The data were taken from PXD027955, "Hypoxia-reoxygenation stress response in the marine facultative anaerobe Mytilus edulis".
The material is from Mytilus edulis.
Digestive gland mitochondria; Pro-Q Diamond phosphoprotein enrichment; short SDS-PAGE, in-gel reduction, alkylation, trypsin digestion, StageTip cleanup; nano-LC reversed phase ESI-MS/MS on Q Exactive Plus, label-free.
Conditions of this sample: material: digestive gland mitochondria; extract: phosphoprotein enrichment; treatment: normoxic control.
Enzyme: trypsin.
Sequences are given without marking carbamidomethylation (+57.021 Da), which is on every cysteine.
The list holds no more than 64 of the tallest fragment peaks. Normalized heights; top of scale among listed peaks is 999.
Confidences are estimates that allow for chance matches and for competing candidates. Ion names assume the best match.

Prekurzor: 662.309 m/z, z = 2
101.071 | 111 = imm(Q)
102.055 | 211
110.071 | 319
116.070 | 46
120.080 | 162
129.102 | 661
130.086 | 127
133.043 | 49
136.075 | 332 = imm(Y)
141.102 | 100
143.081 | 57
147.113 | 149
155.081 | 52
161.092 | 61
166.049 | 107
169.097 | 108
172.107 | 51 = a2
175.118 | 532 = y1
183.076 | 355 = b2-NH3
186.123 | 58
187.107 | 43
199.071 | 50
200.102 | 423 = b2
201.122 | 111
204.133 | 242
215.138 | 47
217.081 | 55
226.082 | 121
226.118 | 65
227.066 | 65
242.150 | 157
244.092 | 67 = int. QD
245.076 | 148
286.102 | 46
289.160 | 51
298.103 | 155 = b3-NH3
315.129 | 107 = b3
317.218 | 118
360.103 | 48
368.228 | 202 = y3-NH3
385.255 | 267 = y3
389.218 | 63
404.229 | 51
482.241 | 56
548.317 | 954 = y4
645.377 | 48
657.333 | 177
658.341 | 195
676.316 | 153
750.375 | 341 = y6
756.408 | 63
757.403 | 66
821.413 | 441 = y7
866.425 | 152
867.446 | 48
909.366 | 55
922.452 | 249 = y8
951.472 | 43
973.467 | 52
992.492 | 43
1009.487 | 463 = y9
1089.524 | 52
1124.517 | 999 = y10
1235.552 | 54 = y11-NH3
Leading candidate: AQDSTASDYPLR - firm, 99%
Mods: none
Matched intensity: 55%
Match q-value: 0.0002
Protein match: Protein PRRC1-A,Protein PRRC1,Protein PRRC1-B (MEDL_23153, A0A8S3RLD5)
Residues: 297-308
Species: Mytilus edulis
Precursor neutral mass: 1322.603 Da